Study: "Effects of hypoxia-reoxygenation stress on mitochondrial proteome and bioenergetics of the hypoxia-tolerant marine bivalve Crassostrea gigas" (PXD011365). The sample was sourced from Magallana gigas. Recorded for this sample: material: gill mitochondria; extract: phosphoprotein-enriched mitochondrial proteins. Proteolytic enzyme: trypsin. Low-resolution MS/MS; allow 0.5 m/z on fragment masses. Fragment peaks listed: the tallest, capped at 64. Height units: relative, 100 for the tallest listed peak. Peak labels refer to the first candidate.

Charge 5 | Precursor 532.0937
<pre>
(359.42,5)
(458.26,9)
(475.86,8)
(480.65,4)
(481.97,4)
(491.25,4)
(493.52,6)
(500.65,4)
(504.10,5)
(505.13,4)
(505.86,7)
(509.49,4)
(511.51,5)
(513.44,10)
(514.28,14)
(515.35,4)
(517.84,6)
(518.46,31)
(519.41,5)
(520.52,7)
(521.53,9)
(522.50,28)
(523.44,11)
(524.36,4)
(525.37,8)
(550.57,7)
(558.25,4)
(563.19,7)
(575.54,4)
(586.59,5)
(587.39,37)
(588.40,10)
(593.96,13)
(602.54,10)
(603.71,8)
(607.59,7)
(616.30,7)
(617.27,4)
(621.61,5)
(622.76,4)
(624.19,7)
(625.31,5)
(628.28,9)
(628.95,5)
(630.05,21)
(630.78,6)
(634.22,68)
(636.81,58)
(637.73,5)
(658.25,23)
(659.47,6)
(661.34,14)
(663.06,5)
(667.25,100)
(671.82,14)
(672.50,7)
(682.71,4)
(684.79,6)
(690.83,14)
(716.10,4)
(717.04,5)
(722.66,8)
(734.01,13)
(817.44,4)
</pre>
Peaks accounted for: 458.26 y4 | 587.39 y5 | 588.40 y5 iso1 | 593.96 b12 2+ | 634.22 b18 3+ | 658.25 y6 | 667.25 b19 3+ | 671.82 y12 2+ | 690.83 b20 3+ | 734.01 b21 3+
Candidate: AHNGLTSLHLAAQEDKVNVAEVLVK
Estimated probability: 99%
Not ruled out: none found
Elemental formula: C116H194N34O37
Monoisotopic mass: 2655.4344 Da
Matched intensity: 40%
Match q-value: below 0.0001
Taxon: Magallana gigas
Measured neutral mass: 2655.432 Da
Order not shown by the fragments: A1-A12, E14-N18, V22-K25